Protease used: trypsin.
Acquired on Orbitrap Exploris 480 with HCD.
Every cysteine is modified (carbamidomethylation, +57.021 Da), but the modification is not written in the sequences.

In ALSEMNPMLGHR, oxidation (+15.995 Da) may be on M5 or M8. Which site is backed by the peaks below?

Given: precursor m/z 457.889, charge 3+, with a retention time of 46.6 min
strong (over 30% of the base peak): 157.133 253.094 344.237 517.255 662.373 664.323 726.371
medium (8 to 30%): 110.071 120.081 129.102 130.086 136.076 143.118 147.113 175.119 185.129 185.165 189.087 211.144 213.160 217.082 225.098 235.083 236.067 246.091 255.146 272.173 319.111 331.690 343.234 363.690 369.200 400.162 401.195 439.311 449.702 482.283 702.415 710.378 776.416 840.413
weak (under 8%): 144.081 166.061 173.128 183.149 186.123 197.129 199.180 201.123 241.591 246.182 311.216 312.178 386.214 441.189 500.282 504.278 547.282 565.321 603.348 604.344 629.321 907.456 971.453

Ion evidence (y6++ at 363.690, y6 at 726.371 and y7 at 840.413) fits M8, not M5. The location is M8: ALSEMNPM(ox)LGHR.

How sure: high
Labelled peaks:
m/z 110.071: immonium H
m/z 157.133: a2
m/z 175.119: y1
m/z 185.129: b2
m/z 312.178: y2
m/z 331.690: y6-CH4SO++
m/z 363.690: y6++
m/z 369.200: y3
m/z 482.283: y4
m/z 565.321: y5-CH4SO
m/z 629.321: y5
m/z 662.373: y6-CH4SO
m/z 726.371: y6
m/z 776.416: y7-CH4SO
m/z 840.413: y7
m/z 907.456: y8-CH4SO
m/z 971.453: y8